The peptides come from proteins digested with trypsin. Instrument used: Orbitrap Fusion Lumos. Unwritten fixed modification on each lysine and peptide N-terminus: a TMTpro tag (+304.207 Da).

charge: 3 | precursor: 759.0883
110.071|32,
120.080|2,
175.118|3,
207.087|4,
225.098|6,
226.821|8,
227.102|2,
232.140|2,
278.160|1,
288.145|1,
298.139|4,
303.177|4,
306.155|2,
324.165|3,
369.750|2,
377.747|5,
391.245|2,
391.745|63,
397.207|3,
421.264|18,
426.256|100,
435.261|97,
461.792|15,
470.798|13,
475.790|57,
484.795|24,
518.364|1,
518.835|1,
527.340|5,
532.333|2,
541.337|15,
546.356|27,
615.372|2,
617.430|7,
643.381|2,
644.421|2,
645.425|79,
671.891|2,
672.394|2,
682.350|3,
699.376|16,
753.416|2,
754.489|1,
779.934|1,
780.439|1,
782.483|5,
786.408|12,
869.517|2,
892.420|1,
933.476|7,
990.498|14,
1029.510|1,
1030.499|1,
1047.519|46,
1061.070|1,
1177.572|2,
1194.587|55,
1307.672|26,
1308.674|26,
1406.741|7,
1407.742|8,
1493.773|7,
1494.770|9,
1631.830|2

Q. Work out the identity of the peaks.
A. y1 at 175.118; y2 at 232.140; y3 at 303.177; y7 at 699.376; y8 at 786.408; y9 at 933.476; y10 at 990.498; y11 at 1047.519; y12 at 1194.587; y13 at 1307.672; y14 at 1406.741; y15 at 1493.773; b3 at 546.356; b4 at 645.425; b5 at 782.483; b5++ at 391.745; b6 at 869.517; b6++ at 435.261; b7++ at 484.795; b8++ at 541.337; b10++ at 643.381; b11++ at 671.891; y7-NH3 at 682.350; y11-H2O at 1029.510; y11-NH3 at 1030.499; y12-NH3 at 1177.572; b6-H2O++ at 426.256; b7-H2O++ at 475.790; b8-H2O++ at 532.333; b13-H2O++ at 779.934; a3 at 518.364; a4 at 617.430; a5 at 754.489; precursor-NH3+++ at 753.416; internal HS-H2O at 207.087; internal HS at 225.098; internal PE at 227.102; internal PEA at 298.139; internal VHS-H2O at 306.155; internal VHS at 324.165; internal PEAV at 397.207; immonium H at 110.071; immonium F at 120.080; b11++ iso1 at 672.394; b13-H2O++ iso1 at 780.439; y13 iso1 at 1308.674; y14 iso1 at 1407.742; y15 iso1 at 1494.770

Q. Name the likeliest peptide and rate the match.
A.
- IGAVHSVIFGGFSPEAVAGR (prob. 0.99)

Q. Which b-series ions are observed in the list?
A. b3, b4, b5, b6, b7, b8, b10 and b11.